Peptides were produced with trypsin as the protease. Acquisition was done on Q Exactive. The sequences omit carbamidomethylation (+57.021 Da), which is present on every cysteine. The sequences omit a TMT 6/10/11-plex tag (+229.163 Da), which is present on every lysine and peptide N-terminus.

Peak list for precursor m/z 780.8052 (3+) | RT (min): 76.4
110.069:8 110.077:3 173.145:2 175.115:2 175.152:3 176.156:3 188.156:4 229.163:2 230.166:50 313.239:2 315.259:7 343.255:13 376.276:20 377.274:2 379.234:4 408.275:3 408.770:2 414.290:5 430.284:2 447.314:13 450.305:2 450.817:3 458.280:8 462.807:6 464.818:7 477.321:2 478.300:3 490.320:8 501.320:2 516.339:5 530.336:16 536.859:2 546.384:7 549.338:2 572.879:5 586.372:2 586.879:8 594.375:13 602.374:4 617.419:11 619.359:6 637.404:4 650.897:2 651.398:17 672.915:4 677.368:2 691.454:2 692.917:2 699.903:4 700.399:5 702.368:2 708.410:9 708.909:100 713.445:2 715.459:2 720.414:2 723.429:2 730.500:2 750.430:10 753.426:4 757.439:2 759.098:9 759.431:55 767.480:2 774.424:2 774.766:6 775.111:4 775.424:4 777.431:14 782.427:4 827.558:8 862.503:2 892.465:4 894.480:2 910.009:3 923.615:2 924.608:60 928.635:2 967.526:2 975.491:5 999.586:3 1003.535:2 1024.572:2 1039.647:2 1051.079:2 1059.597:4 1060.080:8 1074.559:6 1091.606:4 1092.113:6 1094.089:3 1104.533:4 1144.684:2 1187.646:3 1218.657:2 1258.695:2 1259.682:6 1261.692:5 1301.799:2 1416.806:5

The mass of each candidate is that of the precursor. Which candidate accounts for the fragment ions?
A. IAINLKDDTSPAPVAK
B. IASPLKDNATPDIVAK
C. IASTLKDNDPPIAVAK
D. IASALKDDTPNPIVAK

C: IASTLKDNDPPIAVAK. Matches among the b and y ions: 6 for A, 7 for B, 23 for C and 7 for D.

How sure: very likely
Ions assigned: 376.276 = y1, 447.314 = y2, 546.384 = y3, 617.419 = y4, 730.500 = y5, 827.558 = y6, 924.608 = y7, 462.807 = y7^2, 1039.647 = y8, 999.586 = y15^2, 343.255 = b1, 414.290 = b2, 501.320 = b3, 602.374 = b4, 715.459 = b5, 536.859 = b6^2, 594.375 = b7^2, 1301.799 = b8, 651.398 = b8^2, 1416.806 = b9, 708.909 = b9^2, 757.439 = b10^2, 862.503 = b12^2, 430.284 = y2-NH3, 699.903 = b9-H2O^2, 700.399 = b9-NH3^2, 315.259 = a1, 379.234 = internal-PPIA, 478.300 = internal-PPIAV, 549.338 = internal-PPIAVA, 702.368 = internal-KDND